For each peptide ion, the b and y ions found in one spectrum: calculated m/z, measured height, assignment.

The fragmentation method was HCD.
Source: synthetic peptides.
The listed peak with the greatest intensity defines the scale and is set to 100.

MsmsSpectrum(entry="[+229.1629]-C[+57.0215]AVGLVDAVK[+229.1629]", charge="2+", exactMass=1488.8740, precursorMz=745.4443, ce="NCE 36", mz_values=[376.276,390.201,461.238,475.344,546.381,560.306,617.328,661.408,730.412,760.477,829.480,930.582,944.507,1015.544,1029.651,1100.688,1114.613], intensity_values=[100,46,52,17,90,61,38,29,42,29,29,58,72,26,20,29,37], annotation=["y1","b1","b2","y2","y3","b3","b4","y4","b5","y5","b6","y7","b7","b8","y8","y9","b9"])

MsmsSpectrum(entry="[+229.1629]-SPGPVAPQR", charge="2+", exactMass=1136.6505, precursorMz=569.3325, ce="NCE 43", mz_values=[175.119,303.178,317.202,400.230,411.235,471.267,568.329,570.336,667.389,724.410,738.435,821.463], intensity_values=[66,3,100,30,6,61,3,5,58,23,41,96], annotation=["y1","y2","b1","y3","y8(2+)","y4","b4","y5","y6","y7","b6","y8"])

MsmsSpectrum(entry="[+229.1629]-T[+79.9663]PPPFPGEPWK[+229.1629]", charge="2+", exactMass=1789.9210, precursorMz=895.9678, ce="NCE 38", mz_values=[376.276,411.184,471.766,508.237,545.300,562.355,593.827,642.353,659.408,690.879,788.450,845.472,849.411,942.525,1089.593,1186.646,1283.699,1380.751], intensity_values=[30,95,8,1,2,4,4,48,100,31,5,6,2,74,8,22,36,23], annotation=["y1","b1","y6(2+)","b2","y7(2+)","y2","y8(2+)","y9(2+)","y3","y10(2+)","y4","y5","b5","y6","y7","y8","y9","y10"])

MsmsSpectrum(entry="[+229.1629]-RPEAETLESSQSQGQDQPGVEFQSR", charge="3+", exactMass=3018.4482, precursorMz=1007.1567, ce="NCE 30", mz_values=[175.119,262.151,386.271,390.210,406.727,460.235,513.793,537.278,578.314,612.367,621.830,665.346,666.321,729.375,765.389,772.891,812.446,822.410,836.921,865.431,913.494,919.463,929.461,986.974,997.446,1026.578,1047.522,1051.003,1128.041,1155.621,1162.549,1177.575,1242.096,1290.607,1329.685,1347.629,1379.660,1457.743,1475.687,1544.775,1562.719,1672.834,1864.842], intensity_values=[5,9,8,5,2,16,3,17,17,2,8,6,27,23,5,15,2,11,22,12,2,100,21,72,2,6,27,64,7,12,22,14,9,6,7,25,3,7,4,4,8,3,2], annotation=["y1","y2","b1","y3","b5(2+)","y8(2+)","b7(2+)","y4","b8(2+)","b3","b9(2+)","b10(2+)","y5","b11(2+)","y6","b12(2+)","b5","y7","b13(2+)","b14(2+)","b6","y8","b15(2+)","b16(2+)","y18(2+)","b7","y9","b17(2+)","b19(2+)","b8","y10","b20(2+)","b21(2+)","y11","b10","y12","b23(2+)","b11","y13","b12","y14","b13","y17"])

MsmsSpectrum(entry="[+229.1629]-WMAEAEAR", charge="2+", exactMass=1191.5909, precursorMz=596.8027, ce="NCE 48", mz_values=[175.119,246.156,375.199,416.250,446.236,547.290,575.278,618.327,646.315,747.370,777.356,818.407,947.449], intensity_values=[86,100,3,38,19,28,2,23,5,30,6,7,2], annotation=["y1","y2","y3","b1","y4","b2","y5","b3","y6","b4","y7","b5","b6"])

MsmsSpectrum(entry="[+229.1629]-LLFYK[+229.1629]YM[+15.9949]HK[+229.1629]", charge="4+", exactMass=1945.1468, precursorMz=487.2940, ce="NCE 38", mz_values=[257.171,330.689,343.254,376.276,456.338,513.335,562.368,590.849,603.407,643.899,660.370,717.417,766.470], intensity_values=[29,2,14,55,30,47,100,2,33,33,2,3,3], annotation=["y2(2+)","y3(2+)","b1","y1","b2","y2","b5(2+)","y5(2+)","b3","b6(2+)","y3","b7(2+)","b4"])